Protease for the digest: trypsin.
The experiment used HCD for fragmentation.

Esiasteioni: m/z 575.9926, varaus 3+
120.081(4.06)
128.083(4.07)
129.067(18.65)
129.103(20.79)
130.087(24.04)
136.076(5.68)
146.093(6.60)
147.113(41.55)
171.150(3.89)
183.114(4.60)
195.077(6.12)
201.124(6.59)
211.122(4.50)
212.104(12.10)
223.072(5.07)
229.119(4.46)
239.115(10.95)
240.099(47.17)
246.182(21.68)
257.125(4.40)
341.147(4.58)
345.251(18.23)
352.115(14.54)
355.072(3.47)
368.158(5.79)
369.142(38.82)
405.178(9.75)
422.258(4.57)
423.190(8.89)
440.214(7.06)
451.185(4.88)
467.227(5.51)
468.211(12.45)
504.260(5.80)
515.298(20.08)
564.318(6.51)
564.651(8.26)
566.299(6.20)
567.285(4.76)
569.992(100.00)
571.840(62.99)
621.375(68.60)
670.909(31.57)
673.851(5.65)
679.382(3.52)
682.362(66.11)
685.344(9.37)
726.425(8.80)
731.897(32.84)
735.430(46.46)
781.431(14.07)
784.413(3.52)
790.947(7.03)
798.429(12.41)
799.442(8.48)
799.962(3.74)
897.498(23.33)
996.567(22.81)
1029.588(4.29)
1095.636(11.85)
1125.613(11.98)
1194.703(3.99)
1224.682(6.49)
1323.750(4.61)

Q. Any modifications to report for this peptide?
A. Negative.

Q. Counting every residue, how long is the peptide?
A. Peptide length = 14 residues.

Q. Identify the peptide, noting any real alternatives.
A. QQEVVLWRKGDIVR
Confidence: 90%
Runners-up: -

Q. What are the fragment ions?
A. 569.992 [precursor-H2O+++], 621.375 [y10++], 571.840 [y9++], 240.099 [b2-NH3+], 735.430 [y12++], 369.142 [b3-NH3+], 670.909 [y11++], 515.298 [y8++], 468.211 [b4-NH3+], 239.115 [b2-H2O+], 726.425 [y12-H2O++], 790.947 [y13-NH3++], 201.124 [int(EV-CO)], 1224.682 [b10+], 368.158 [b3-H2O+], 467.227 [b4-H2O+], 422.258 [y7++], 229.119 [int(EV)], 257.125 [b2+], 1029.588 [y8+]